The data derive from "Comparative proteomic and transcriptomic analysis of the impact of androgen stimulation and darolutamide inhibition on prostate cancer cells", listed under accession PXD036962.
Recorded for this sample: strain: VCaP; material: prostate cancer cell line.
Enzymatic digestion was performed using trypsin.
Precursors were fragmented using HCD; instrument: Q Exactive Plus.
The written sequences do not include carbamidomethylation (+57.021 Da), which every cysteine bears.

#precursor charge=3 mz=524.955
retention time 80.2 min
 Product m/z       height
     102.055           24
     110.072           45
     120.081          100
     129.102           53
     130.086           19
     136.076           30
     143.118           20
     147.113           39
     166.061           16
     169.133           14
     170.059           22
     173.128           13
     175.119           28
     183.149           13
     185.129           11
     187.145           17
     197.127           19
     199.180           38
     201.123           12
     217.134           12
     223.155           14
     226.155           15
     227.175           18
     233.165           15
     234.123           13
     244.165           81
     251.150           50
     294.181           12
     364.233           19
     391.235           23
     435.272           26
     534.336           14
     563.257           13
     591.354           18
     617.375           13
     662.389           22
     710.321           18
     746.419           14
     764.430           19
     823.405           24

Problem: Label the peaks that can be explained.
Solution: 147.113 [y1], 244.165 [y2], 391.235 [y3], 591.354 [y5], 662.389 [y6], 251.150 [b2], 364.233 [b3], 435.272 [b4], 534.336 [b5], 764.430 [b7], 129.102 [y1-H2O], 130.086 [y1-NH3], 226.155 [y2-H2O], 617.375 [b6-H2O], 746.419 [b7-H2O], 223.155 [a2], 173.128 [internal VT-CO], 185.129 [internal LA], 201.123 [internal VT], 102.055 [E immonium], 110.072 [H immonium], 120.081 [F immonium]

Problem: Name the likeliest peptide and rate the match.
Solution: IHLAVTEM(+15.99)ASLFPK (prob. 99%)

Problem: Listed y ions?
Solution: y1, y2, y3, y5 and y6.

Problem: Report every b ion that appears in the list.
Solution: b2, b3, b4, b5 and b7.

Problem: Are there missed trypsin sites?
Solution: The peptide contains none.